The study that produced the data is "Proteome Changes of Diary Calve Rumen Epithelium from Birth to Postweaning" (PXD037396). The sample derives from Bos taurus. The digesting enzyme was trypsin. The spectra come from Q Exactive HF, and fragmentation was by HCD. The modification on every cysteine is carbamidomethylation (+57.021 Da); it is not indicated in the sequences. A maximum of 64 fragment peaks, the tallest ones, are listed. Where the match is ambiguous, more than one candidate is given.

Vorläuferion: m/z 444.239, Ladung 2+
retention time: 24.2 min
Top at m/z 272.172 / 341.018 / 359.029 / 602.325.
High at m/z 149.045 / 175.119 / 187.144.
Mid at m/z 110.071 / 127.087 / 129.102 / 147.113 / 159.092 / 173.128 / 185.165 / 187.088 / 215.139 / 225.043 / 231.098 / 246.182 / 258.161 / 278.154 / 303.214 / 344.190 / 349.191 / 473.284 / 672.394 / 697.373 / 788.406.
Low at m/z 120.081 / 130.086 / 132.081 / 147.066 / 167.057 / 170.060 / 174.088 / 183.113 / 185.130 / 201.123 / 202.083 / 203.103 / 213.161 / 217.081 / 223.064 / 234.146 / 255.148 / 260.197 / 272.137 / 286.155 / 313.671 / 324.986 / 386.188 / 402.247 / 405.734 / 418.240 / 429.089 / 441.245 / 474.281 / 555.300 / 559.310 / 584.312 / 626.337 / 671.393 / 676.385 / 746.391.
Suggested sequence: VWEALNR (0.99)
Elemental formula: C40H62N12O11 | Calculated mass: 886.4661 Da | Bonds covered: 5 of 6 | Taxon: Bos taurus | Observed mass: 886.463 Da | Order not fixed by the main ion series: L5-N6
Peaks accounted for: 602.325 [y5], 175.119 [y1], 473.284 [y4], 788.406 [y6], 258.161 [a2], 159.092 [W immonium], 286.155 [b2], 584.312 [y5-H2O], 402.247 [y3], 272.137 [y2-NH3]